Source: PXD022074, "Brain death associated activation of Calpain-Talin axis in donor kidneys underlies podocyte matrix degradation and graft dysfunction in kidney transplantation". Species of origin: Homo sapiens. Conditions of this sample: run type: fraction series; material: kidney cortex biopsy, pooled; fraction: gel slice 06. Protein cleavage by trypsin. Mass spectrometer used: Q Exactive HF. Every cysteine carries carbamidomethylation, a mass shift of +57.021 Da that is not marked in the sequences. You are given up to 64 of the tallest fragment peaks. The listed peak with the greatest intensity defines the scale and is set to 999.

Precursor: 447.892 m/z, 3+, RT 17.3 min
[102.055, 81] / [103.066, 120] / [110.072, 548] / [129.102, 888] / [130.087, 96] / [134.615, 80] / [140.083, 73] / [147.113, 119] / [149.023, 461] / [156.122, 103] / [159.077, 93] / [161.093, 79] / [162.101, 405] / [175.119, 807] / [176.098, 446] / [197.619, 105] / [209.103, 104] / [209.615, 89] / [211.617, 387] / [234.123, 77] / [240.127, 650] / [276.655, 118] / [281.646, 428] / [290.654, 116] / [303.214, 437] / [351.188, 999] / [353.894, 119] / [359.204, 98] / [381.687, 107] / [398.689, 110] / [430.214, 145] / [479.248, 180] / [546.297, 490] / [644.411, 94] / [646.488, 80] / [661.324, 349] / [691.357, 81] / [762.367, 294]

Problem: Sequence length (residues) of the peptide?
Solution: Residue count: 12.

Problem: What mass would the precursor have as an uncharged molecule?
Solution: It comes to 1340.654 Da, via (m/z − 1.00728) × 3.

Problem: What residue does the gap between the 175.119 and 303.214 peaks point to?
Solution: Gap of 128.095 observed, consistent with residue mass 128.095 for lysine (K).

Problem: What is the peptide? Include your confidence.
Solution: RGHAGTTDNEKR
Match confidence: secure

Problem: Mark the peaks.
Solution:
102.055 Imm-E
110.072 Imm-H
159.077 int(GT)
175.119 y1
176.098 b3²⁺
209.103 int(HA)
211.617 b4²⁺
240.127 b5²⁺
281.646 b6-H2O²⁺
290.654 b6²⁺
303.214 y2
351.188 b3
381.687 y6²⁺
398.689 b8²⁺
479.248 b5
546.297 y4
661.324 y5
762.367 y6

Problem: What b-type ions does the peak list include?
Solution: b3, b4, b5, b6 and b8.

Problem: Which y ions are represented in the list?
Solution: y1, y2, y4, y5 and y6.

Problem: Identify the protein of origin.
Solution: Myosin light chain kinase, smooth muscle (MYLK, Q15746), residues 1079 to 1090.

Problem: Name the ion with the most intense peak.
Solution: Peak at m/z 351.188, assigned b3: the first 3 residues (RGH), charge 1+.